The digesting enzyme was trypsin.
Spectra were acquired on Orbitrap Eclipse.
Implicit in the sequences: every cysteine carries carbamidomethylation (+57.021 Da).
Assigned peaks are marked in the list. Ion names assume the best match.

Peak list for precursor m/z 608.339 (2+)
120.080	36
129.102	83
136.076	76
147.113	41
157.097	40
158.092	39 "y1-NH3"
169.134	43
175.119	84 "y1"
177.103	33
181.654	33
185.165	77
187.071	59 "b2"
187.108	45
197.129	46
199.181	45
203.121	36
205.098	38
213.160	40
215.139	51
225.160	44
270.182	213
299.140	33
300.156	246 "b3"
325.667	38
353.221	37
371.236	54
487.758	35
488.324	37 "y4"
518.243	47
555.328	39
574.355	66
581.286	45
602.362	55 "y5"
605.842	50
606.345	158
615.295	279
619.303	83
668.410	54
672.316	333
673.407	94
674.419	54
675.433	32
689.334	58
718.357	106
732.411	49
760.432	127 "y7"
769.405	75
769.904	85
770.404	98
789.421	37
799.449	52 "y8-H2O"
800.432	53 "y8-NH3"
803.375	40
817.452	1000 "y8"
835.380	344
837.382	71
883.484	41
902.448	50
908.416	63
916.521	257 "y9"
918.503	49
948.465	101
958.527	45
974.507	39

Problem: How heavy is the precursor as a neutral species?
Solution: With 1.00728 as the proton mass, (m/z − 1.00728) × 2 = 1214.663 Da.

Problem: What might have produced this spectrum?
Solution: ADLVGSANTLVR
Certainty: near certain, 99%
Probably mixed in: GVLLYGPPGCGK, charge 2, m/z 609.32; its peaks: y1 at 147.113 | b2 at 157.097 | b3 at 270.182 | y5 at 518.243 | y6 at 615.295 | y7 at 672.316 | y8 at 835.380 | y9 at 948.465